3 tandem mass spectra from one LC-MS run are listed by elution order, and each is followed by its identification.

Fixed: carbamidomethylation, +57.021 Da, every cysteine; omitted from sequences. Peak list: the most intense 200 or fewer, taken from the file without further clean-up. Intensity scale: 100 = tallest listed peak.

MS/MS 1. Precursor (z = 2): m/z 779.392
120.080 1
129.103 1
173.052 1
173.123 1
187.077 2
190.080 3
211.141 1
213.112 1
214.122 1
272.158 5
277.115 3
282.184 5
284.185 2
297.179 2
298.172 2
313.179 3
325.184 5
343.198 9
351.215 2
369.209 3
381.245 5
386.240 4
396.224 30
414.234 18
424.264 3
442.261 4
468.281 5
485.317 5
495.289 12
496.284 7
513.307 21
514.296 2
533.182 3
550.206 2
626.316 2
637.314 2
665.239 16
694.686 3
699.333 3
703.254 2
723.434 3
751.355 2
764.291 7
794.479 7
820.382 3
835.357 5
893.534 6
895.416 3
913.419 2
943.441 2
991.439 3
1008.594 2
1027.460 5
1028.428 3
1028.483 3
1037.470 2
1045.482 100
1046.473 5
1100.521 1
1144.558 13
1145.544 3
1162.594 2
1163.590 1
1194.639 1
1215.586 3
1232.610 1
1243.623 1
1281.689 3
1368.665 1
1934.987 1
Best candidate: SLAAAVPLAVDGESSGN
Probability: 0.99
Theoretical neutral mass: 1556.7682 Da
Matched peaks: 1045.482 = y11, 396.224 = b5-H2O, 513.307 = b6, 414.234 = b5, 665.239 = y7, 1144.558 = y12, 495.289 = b6-H2O, 343.198 = b4, 794.479 = b9, 764.291 = y8, 893.534 = b10, 272.158 = b3, 325.184 = b4-H2O, 282.184 = internal PLA, 835.357 = y9, 1027.460 = y11-H2O, 386.240 = a5, 277.115 = y3, 723.434 = b8, 190.080 = y2, 533.182 = y6-NH3, 1215.586 = y13, 1281.689 = b14, 550.206 = y6, 173.052 = y2-NH3, 1194.639 = b13

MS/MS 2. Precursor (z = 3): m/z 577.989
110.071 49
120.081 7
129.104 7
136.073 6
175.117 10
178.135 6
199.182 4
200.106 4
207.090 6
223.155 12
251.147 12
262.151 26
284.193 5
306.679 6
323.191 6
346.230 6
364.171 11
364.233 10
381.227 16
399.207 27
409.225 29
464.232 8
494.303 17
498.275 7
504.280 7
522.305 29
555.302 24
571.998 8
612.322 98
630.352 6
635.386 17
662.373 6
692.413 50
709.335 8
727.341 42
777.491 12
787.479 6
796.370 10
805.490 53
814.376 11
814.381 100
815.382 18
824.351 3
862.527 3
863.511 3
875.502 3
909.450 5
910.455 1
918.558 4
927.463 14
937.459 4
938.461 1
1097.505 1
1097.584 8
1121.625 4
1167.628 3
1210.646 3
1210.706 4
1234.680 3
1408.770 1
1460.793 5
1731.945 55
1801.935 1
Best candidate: GTLHLIGLLSDGGVHSR
Probability: 0.99
Theoretical neutral mass: 1730.9428 Da
Matched peaks: 814.381 = y8, 612.322 = y6, 1731.945 = parent, 805.490 = b8, 692.413 = b7, 110.071 = imm. H, 727.341 = y7, 409.225 = b4, 522.305 = b5, 399.207 = y3, 262.151 = y2, 555.302 = y5, 815.382 = y8 iso1, 635.386 = b6, 494.303 = b10-H2O^2, 381.227 = a4, 927.463 = y9, 364.171 = y7^2, 796.370 = y8-H2O, 364.233 = internal LHL, 175.117 = y1, 1097.584 = y11, 464.232 = y9^2, 709.335 = y7-H2O, 498.275 = y4, 787.479 = b8-H2O, 662.373 = y13^2, 909.450 = y9-H2O, 1460.793 = y14, 918.558 = b9, 200.106 = y3^2, 1210.646 = y12, 1234.680 = b13, 910.455 = y9-H2O iso1

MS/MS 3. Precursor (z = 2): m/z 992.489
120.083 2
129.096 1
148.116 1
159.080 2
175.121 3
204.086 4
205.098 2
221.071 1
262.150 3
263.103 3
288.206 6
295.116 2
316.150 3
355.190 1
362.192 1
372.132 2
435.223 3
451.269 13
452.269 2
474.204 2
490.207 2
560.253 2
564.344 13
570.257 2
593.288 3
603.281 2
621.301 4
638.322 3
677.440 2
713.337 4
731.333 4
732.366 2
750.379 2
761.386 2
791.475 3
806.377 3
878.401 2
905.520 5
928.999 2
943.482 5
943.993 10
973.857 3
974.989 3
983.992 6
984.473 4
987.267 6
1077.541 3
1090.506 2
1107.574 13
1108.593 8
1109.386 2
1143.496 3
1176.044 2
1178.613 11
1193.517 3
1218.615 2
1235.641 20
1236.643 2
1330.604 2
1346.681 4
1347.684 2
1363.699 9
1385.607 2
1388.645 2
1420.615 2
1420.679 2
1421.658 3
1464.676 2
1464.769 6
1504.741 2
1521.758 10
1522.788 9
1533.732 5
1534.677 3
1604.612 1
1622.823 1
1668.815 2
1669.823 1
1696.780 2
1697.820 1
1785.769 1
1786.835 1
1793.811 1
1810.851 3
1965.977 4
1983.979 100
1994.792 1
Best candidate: LSDFGTQGADSNNILYLR
Probability: 0.99
Theoretical neutral mass: 1982.9698 Da
Matched peaks: 1983.979 = parent, 1235.641 = y11, 1107.574 = y9, 451.269 = y3, 564.344 = y4, 1178.613 = y10, 1521.758 = y14, 1363.699 = y12, 288.206 = y2, 1464.769 = y13, 983.992 = parent-NH3^2, 905.520 = y7, 1533.732 = b15, 1346.681 = y12-NH3, 731.333 = b7-H2O, 806.377 = b8, 316.150 = b3, 175.121 = y1, 791.475 = y6, 1193.517 = b12, 1236.643 = y11 iso1, 677.440 = y5, 761.386 = y14^2, 1218.615 = y11-NH3, 603.281 = b6-H2O, 1668.815 = y15, 1504.741 = y14-NH3, 1347.684 = y12-NH3 iso1, 452.269 = y3 iso1, 1420.615 = b14, 1696.780 = b16, 120.083 = imm. F, 1669.823 = y15 iso1

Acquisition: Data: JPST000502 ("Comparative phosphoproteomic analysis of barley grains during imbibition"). Sample conditions: organism: Hordeum vulgare; strain: Golden Promise; material: embryo; extract: phosphopeptide enrichment (HAMMOC, titania). The sample was digested using trypsin. Acquisition instrument: TripleTOF 5600.